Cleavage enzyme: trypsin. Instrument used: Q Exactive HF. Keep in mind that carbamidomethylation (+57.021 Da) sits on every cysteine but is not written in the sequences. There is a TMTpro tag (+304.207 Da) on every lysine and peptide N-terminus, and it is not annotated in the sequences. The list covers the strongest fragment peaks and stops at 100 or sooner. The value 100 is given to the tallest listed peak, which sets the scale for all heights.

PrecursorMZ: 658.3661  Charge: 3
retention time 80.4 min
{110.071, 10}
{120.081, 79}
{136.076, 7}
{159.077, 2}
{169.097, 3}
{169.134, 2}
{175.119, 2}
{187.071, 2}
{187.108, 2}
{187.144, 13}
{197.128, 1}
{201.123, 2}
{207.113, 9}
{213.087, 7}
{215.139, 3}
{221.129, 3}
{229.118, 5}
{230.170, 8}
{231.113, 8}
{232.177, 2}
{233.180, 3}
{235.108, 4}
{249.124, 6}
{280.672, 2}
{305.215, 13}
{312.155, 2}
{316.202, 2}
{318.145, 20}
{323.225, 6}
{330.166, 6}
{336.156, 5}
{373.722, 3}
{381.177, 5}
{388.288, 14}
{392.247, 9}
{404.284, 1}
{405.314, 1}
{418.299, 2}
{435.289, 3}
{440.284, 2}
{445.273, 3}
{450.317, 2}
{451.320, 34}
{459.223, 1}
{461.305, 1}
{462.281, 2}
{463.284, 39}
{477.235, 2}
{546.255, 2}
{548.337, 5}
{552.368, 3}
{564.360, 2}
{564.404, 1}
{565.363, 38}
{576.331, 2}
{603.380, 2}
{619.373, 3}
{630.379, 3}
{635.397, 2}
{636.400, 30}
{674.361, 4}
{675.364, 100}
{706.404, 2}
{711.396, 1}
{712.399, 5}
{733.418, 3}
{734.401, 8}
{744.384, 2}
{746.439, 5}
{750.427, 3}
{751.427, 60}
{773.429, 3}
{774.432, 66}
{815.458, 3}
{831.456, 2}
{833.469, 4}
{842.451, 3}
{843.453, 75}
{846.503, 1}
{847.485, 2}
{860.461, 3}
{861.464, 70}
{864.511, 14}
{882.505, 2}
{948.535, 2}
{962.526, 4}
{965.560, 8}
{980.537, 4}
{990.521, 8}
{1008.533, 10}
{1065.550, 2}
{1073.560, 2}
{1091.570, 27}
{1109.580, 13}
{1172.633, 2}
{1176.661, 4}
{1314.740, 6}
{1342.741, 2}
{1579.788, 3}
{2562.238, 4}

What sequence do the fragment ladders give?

The precursor, m/z 658.3661 with charge state 3+, has neutral mass 1972.076 Da.

y ladder (C-terminus first), start = water + proton (19.018):
y1 451.320: +432.302 = K(+304.21)
y2 565.363: +114.043 = N
y3 636.400: +71.037 = A
y4 751.427: +115.027 = D
y5 864.511: +113.084 = L/I
y6 965.560: +101.049 = T
What is left from the last y ion to MH+: 1007.52 = a gap (residues unknown)

b fragments, read from the N-terminus, starting with one proton (1.007):
b1 392.247: +391.240 = S with the terminal +304.21
b2 463.284: +71.037 = A
b4 675.364: +212.080 = maybe D + P; order not shown
b5 774.432: +99.068 = V
b6 861.464: +87.032 = S
b7 1008.533: +147.069 = F
b8 1109.580: +101.047 = T

Result: SA{212.080}VSFTLDANK, incomplete where a mass is shown. Read L as L or I.

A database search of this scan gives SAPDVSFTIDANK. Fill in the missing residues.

PD accounts for the 212.080 gap (calc. 212.080).
Its calculated mass is 1972.076 Da, and the precursor gives 1972.076.

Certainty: 0.99
Matched peaks:
120.081 imm. F
159.077 int DA-CO
169.097 int AP
187.071 int DA
187.108 int VS
187.144 int TI-CO
197.128 int TI-H2O
201.123 int ID-CO
207.113 int SF-CO
213.087 int PD
215.139 int TI
221.129 int FT-CO
229.118 int ID
231.113 int FT-H2O
235.108 int SF
249.124 int FT
305.215 whole tag
312.155 int PDV
318.145 int SFT-H2O
330.166 int TID
336.156 int SFT
392.247 b1
435.289 a2
445.273 b2-H2O
451.320 y1
463.284 b2
477.235 int FTID
546.255 int PDVSF
548.337 y2-NH3
565.363 y2
619.373 y3-NH3
636.400 y3
675.364 b4
733.418 y4-H2O
734.401 y4-NH3
746.439 a5
751.427 y4
774.432 b5
833.469 a6
843.453 b6-H2O
846.503 y5-H2O
847.485 y5-NH3
861.464 b6
864.511 y5
948.535 y6-NH3
965.560 y6
980.537 a7
990.521 b7-H2O
1008.533 b7
1091.570 b8-H2O
1109.580 b8